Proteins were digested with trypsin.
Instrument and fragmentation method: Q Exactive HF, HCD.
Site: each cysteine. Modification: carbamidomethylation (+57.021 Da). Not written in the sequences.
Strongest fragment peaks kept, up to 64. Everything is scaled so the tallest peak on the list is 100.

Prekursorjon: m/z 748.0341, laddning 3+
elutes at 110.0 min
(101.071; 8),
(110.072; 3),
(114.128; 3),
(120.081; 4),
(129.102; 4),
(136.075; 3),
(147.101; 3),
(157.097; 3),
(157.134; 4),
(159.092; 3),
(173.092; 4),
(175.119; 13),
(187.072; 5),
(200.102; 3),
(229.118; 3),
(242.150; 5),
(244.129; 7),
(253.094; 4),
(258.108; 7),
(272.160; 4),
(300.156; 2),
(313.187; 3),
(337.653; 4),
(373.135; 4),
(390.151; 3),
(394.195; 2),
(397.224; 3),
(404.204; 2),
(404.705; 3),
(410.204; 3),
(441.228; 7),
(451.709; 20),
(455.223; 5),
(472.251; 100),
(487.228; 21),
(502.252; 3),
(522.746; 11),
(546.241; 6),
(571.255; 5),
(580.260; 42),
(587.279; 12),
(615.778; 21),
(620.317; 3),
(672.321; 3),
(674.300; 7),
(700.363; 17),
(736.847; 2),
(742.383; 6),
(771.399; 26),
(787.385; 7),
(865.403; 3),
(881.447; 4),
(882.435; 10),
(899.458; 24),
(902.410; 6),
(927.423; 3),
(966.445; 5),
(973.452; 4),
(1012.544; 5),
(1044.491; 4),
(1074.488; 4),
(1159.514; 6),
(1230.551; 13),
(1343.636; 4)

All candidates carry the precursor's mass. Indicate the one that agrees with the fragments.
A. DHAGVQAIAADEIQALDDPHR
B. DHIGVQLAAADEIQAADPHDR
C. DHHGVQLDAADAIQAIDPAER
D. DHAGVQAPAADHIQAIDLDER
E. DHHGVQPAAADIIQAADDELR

Candidate C.

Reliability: 99%
Interpreted peaks: 101.071 (Imm-Q); 110.072 (Imm-H); 129.102 (internal GV-CO); 157.097 (internal GV); 175.119 (y1); 187.072 (internal DA); 200.102 (internal QA); 229.118 (internal LD); 242.150 (internal QL); 253.094 (b2); 258.108 (internal DAA); 300.156 (internal LDA); 313.187 (internal AIQ); 337.653 (b6(2+)); 373.135 (internal DAAD); 390.151 (b3); 394.195 (b7(2+)); 441.228 (y8-H2O(2+)); 451.709 (b8(2+)); 455.223 (y4-NH3); 472.251 (y4); 487.228 (b9(2+)); 522.746 (b10(2+)); 546.241 (b5); 571.255 (b11-H2O(2+)); 580.260 (b11(2+)); 587.279 (y5); 615.778 (b12(2+)); 672.321 (b13(2+)); 674.300 (b6); 700.363 (y6); 771.399 (y7); 787.385 (b7); 881.447 (y8-H2O); 882.435 (y8-NH3); 899.458 (y8); 902.410 (b8); 973.452 (b9); 1012.544 (y9); 1044.491 (b10); 1159.514 (b11); 1230.551 (b12); 1343.636 (b13)